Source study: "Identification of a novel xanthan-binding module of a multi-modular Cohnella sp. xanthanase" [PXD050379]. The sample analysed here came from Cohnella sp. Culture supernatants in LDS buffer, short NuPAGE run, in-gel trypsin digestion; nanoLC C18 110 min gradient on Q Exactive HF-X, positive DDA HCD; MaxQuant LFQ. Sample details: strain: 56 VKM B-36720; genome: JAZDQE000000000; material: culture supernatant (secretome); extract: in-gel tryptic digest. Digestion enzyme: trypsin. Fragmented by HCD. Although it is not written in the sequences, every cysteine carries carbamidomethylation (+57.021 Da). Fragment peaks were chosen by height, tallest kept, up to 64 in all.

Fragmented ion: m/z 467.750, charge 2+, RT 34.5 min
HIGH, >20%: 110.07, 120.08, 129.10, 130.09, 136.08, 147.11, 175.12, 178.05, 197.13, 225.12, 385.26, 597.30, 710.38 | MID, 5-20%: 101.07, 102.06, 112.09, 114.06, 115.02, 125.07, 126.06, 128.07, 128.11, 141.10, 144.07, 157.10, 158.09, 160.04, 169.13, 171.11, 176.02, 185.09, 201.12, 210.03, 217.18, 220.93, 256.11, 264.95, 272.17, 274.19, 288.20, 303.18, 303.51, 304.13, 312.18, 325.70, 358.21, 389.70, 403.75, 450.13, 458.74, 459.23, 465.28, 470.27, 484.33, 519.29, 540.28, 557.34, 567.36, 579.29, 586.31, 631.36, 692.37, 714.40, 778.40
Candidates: {"GVM[+15.9949]M[+15.9949]VPLR": 0.99}
Calculated mass: 933.4776 Da; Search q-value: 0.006; From protein: Stalk domain-containing protein (KB449_36155, A0ABT6TU81); Observed mass: 933.485 Da; Order not fixed by the main ion series: G1-V2
Labelled peaks:
ion	m/z
y1	175.12
y2	288.20
y3	385.26
y4	484.33
y5	631.36
y6	778.40
y6²⁺	389.70
b2	157.10
b3	304.13
y1-NH3	158.09
y5-CH4SO	567.36
y6-CH4SO	714.40
a2	129.10
parent-H2O²⁺	458.74
parent-NH3²⁺	459.23
R-NH3 immonium	112.09